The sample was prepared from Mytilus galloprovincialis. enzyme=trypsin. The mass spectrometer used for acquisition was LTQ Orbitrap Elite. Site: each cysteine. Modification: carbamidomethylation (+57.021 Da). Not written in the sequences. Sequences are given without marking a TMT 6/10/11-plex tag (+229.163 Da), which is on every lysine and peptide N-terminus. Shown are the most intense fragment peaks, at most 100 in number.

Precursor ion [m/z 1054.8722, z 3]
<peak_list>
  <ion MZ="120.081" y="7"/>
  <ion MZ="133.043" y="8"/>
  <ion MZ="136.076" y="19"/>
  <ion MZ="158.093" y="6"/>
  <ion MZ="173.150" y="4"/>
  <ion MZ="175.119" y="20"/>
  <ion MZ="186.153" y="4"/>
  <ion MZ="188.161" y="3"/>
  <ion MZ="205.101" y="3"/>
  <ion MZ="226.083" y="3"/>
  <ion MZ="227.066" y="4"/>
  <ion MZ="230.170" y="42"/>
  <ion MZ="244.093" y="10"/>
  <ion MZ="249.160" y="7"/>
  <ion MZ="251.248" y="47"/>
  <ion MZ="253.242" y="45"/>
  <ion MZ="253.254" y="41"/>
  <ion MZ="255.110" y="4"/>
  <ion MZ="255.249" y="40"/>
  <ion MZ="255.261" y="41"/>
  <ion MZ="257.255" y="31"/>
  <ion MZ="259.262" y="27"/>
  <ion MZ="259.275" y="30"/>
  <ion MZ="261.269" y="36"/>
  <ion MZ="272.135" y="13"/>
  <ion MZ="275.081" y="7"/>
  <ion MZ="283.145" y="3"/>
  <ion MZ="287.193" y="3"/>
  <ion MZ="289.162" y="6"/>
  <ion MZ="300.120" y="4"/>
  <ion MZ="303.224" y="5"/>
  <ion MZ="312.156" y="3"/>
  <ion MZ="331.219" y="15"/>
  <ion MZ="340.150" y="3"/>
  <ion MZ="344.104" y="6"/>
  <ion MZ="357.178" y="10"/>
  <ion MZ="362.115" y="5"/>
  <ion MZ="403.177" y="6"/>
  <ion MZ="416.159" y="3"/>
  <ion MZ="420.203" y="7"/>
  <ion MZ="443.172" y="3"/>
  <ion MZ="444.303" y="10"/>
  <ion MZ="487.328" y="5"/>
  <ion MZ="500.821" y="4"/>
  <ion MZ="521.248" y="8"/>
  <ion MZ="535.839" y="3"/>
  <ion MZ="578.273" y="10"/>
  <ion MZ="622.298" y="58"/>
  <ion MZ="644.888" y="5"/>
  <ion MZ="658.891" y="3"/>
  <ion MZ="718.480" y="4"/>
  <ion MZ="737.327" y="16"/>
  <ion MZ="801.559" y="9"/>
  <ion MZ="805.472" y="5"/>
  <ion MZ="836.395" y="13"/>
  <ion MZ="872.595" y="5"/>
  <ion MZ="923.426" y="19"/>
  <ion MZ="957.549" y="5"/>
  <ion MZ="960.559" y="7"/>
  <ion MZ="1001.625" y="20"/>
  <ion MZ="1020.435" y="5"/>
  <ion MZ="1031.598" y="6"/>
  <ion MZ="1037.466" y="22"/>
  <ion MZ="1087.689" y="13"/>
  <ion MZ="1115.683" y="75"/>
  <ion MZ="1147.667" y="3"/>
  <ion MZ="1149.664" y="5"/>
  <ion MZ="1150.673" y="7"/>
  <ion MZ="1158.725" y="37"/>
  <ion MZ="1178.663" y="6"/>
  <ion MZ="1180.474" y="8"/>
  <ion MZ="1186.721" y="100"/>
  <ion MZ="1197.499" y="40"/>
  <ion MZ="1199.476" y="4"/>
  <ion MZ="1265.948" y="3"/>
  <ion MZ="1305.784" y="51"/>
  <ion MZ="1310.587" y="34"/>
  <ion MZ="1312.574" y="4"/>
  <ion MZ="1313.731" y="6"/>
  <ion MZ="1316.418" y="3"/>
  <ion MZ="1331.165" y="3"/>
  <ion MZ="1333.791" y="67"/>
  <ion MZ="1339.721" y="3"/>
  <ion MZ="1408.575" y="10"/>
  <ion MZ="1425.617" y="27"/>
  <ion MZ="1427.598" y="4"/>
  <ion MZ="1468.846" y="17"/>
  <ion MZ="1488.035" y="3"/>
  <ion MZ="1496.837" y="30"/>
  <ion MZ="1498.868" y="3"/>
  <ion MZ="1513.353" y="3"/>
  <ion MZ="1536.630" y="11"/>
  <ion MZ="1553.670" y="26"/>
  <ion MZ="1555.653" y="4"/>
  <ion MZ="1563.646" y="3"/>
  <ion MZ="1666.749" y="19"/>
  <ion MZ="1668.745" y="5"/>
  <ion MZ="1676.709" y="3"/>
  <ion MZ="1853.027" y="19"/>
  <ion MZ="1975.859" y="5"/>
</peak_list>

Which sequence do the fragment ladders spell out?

The uncharged mass of the precursor at m/z 1054.8722 (3+) is 3161.595 Da.

y ions in order from the C-terminus, measured from water plus a proton (19.018):
y1 175.119: +156.101 = R
y2 289.162: +114.043 = N
y3 420.203: +131.041 = M
y4 521.248: +101.045 = T
y5 622.298: +101.050 = T
y6 737.327: +115.029 = D
y7 836.395: +99.068 = V
y8 923.426: +87.031 = S
y9 1037.466: +114.040 = N
y10 1197.499: +160.033 = C(+57.02)
y11 1310.587: +113.088 = L/I
y12 1425.617: +115.030 = D
y13 1553.670: +128.053 = Q
y14 1666.749: +113.079 = L/I
Remainder from the last y ion to MH+: 1495.85 = a gap (residues unknown)

b series, N-terminal end first, starting from the mass of a proton (1.007):
b1 331.219: +330.212 = T with the terminal +229.16
b2 444.303: +113.084 = L/I
b3 801.559: +357.256 = K(+229.16)
b4 872.595: +71.036 = A
b6 1115.683: +243.088 = possibly D + Q, or E + N, or G + W (order not shown)
b7 1186.721: +71.038 = A
b8 1333.791: +147.070 = F
b? 1853.027: +519.236 = a gap (residues unknown)

Given the precursor mass, the b ion at 1333.791 and the y ion at 1666.749 break bonds that are 163.07 apart: Y

Reading, N- to C-terminus: TLKA<gap 243.088>AFYLQDLCNSVDTTMNR (unresolved stretches are given as masses). Mass does not tell L from I, so L stands for either.

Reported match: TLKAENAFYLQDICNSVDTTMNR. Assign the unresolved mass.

- EN: calculated 243.086, observed 243.088
Whole peptide: calculated 3161.589 Da, measured 3161.595.

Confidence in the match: high
Fragment assignments: y1 +R 175.119; y2 +N 289.162; y3 +M 420.203; y4 +T 521.248; y5 +T 622.298; y6 +D 737.327; y7 +V 836.395; y8 +S 923.426; y9 +N 1037.466; y10 +C 1197.499; y11 +I 1310.587; y12 +D 1425.617; y13 +Q 1553.670; y14 +L 1666.749; b1 +T 331.219; b2 +L 444.303; b3 +K 801.559; b4 +A 872.595; b6 +EN 1115.683; b7 +A 1186.721; b8 +F 1333.791; b10^2 +YL 805.472; b12 +QD 1853.027; y1-17 158.093; y2-17 272.135; y3-17 403.177; y9-17 1020.435; y10-17 1180.474; y12-17 1408.575; y13-17 1536.630; b8-17^2 658.891; a1 303.224; a6 1087.689; a7 1158.725; int EN-18 226.083; int EN 244.093; int CN 275.081; int CNS-18 344.104; int LQD 357.178; int CNS 362.115; immonium F 120.081; immonium C(cam) 133.043; immonium Y 136.076; tag ion 230.170